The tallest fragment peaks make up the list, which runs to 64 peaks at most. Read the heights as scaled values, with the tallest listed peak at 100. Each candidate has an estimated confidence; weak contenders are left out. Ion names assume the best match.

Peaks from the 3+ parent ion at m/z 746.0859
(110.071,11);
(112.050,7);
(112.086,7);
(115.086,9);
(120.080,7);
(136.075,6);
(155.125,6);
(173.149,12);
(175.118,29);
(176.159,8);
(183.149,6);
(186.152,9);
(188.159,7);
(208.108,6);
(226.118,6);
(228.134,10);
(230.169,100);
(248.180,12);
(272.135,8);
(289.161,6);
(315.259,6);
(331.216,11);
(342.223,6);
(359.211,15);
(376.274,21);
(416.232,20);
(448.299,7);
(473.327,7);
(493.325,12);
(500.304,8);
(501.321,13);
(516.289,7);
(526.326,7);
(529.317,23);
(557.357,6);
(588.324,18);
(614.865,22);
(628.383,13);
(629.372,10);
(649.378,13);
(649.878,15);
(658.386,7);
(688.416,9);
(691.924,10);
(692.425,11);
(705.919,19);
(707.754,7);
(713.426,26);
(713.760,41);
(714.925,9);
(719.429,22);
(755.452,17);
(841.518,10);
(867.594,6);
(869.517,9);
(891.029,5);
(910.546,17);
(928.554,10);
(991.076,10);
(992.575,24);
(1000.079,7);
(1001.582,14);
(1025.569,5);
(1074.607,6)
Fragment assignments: y1 = 175.118 | y2 = 289.161 | y4 = 516.289 | y5 = 629.372 | y7 = 841.518 | b1 = 359.211 | b2 = 416.232 | b3 = 529.317 | b4 = 628.383 | b5²⁺ = 493.325 | b6²⁺ = 557.357 | b7²⁺ = 614.865 | y2-NH3 = 272.135 | y8-H3PO4 = 910.546 | y9-H3PO4 = 1025.569 | b8-H3PO4²⁺ = 649.378 | b9-H3PO4²⁺ = 705.919 | b10-H3PO4²⁺ = 755.452 | a1 = 331.216 | a3 = 501.321 | prec-H3PO4³⁺ = 713.426 | Imm-R-NH3 = 112.086 | cleaved tag = 230.169 | b8-H3PO4²⁺ iso1 = 649.878 | prec-H3PO4³⁺ iso1 = 713.760
Peptide: (+229.16)-EGIVK(+229.16)QDS(+79.97)LVINLNR (very high)
Formula: C89[13C]8H169N24[15N]2O31P | Precursor mass error: -1.6 ppm | Explained intensity: 56% | Protein: FACT complex subunit SPT16 (SUPT16H, Q9Y5B9) | Position in protein: 643-657 | Protein's organism: Homo sapiens

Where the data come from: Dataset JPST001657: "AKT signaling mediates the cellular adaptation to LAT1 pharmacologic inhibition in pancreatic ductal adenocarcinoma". The sample was obtained from Homo sapiens. The proteins were cleaved with trypsin. Spectra from Q Exactive.